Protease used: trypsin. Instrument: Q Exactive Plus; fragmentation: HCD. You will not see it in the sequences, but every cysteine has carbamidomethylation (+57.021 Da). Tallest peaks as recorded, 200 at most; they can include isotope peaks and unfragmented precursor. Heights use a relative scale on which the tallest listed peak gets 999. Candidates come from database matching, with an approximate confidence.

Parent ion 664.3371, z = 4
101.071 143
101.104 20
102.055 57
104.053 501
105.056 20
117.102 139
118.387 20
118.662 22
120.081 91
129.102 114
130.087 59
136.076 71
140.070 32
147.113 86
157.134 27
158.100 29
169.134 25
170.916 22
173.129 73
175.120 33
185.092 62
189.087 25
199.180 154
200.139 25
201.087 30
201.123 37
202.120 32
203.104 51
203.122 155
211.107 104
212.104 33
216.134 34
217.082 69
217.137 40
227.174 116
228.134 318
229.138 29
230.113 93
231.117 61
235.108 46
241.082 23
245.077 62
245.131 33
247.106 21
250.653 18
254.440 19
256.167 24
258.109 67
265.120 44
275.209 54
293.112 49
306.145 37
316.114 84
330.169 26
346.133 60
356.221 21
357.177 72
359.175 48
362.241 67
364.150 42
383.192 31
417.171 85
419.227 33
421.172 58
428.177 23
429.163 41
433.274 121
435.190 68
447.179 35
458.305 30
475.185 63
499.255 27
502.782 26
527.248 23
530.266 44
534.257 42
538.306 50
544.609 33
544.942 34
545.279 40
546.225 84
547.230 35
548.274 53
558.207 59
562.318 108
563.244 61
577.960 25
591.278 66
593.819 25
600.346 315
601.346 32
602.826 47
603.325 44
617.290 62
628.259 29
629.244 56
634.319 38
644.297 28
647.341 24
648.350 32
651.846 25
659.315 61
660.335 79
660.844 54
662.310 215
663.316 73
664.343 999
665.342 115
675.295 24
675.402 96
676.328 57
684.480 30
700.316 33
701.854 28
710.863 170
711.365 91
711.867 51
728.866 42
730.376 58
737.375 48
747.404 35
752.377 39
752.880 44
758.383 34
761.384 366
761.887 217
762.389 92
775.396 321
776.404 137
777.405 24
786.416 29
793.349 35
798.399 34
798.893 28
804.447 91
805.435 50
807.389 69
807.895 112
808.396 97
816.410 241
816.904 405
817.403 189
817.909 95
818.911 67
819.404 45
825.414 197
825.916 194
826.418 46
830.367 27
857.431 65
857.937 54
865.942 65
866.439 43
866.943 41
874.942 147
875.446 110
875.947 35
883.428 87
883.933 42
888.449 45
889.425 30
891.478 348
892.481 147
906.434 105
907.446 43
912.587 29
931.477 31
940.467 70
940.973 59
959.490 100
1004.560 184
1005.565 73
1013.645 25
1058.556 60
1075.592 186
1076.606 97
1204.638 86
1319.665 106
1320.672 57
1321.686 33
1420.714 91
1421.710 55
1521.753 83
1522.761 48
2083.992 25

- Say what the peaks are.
  147.113 y(1) +K
275.209 y(2) +K
362.241 y(3) +S
433.274 y(4) +A
562.318 y(5) +E
675.402 y(6) +L
804.447 y(7) +E
891.478 y(8) +S
1004.560 y(9) +L
502.782 y(9)++
1075.592 y(10) +A
538.306 y(10)++
1204.638 y(11) +E
602.826 y(11)++
1319.665 y(12) +D
660.335 y(12)++
1420.714 y(13) +T
710.863 y(13)++
1521.753 y(14) +T
761.384 y(14)++
825.414 y(15)++ +Q
874.942 y(16)++ +V
940.467 y(17)++ +M
228.134 b(2) +VQ
357.177 b(3) +E
591.278 b(5) +YA
662.310 b(6) +A
775.396 b(7) +L
906.434 b(8) +M
129.102 y(1)-H2O
130.087 y(1)-NH3
1058.556 y(10)-NH3
593.819 y(11)-H2O++
701.854 y(13)-H2O++
752.377 y(14)-H2O++
752.880 y(14)-NH3++
816.410 y(15)-H2O++
816.904 y(15)-NH3++
865.942 y(16)-H2O++
931.477 y(17)-H2O++
211.107 b(2)-NH3
644.297 b(6)-H2O
758.383 b(7)-NH3
889.425 b(8)-NH3
200.139 a(2)
634.319 a(6)
747.404 a(7)
173.129 int LS-CO
185.092 int TT-H2O
189.087 int TD-CO
201.087 int EA
201.123 int LS
202.120 int QT-CO
203.104 int TT
203.122 int MV-CO
212.104 int QT-H2O
216.134 int SK
217.082 int TD
217.137 int LM-CO
230.113 int QT
231.117 int MV
235.108 int YA
245.077 int DE
245.131 int LM
256.167 int AAL
258.109 int QE
265.120 int EY-CO
293.112 int EY
306.145 int YAA
316.114 int DEA
359.175 int MVQ
364.150 int EYA
419.227 int YAAL
421.172 int QEY
435.190 int EYAA
101.071 immonium Q
102.055 immonium E
104.053 immonium M
136.076 immonium Y
105.056 immonium M isotope
229.138 b(2) isotope
603.325 y(11)++ isotope
663.316 b(6) isotope
711.365 y(13)++ isotope
711.867 y(13)++ 2nd isotope
761.887 y(14)++ isotope
762.389 y(14)++ 2nd isotope
776.404 b(7) isotope
777.405 b(7) 2nd isotope
817.403 y(15)-NH3++ isotope
817.909 y(15)-NH3++ 2nd isotope
825.916 y(15)++ isotope
826.418 y(15)++ 2nd isotope
866.439 y(16)-H2O++ isotope
866.943 y(16)-H2O++ 2nd isotope
875.446 y(16)++ isotope
875.947 y(16)++ 2nd isotope
892.481 y(8) isotope
940.973 y(17)++ isotope
1005.565 y(9) isotope
1320.672 y(12) isotope
1321.686 y(12) 2nd isotope
1421.710 y(13) isotope
1522.761 y(14) isotope

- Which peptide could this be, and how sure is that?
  {"VQEYAALMVQTTDEALSELEASKK": "very high"}